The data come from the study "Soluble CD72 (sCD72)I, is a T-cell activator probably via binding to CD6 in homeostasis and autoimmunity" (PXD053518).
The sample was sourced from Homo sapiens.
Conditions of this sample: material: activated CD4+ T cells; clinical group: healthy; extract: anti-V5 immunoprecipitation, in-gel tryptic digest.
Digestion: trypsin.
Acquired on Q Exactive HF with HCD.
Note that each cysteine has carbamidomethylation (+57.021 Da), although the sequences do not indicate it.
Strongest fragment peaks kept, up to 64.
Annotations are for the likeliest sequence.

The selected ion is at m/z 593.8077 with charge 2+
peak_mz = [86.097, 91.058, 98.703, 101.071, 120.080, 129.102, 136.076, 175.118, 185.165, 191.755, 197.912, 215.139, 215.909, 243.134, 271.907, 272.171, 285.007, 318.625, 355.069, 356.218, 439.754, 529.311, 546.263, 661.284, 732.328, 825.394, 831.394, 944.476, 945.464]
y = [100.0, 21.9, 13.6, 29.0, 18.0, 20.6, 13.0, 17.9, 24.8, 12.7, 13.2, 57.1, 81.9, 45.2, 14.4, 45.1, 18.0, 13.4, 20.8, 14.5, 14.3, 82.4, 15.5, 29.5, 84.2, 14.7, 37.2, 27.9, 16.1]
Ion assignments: y1 +R (175.118) | y4 +EQN (546.263) | y5 +D (661.284) | y6 +A (732.328) | y7 +V (831.394) | y8 +L (944.476) | b2 +EI (243.134) | b3 +L (356.218) | a2 (215.139) | immonium L/I (86.097) | immonium Q (101.071)
Shortlist:
* EILVADEQNR (confident, 99%)
Modified residues: none
Mass error: +1.6 ppm
Source protein: E3 ubiquitin-protein ligase TRIM56 (TRIM56, Q9BRZ2)
Position in protein: 520-529
Protein's organism: Homo sapiens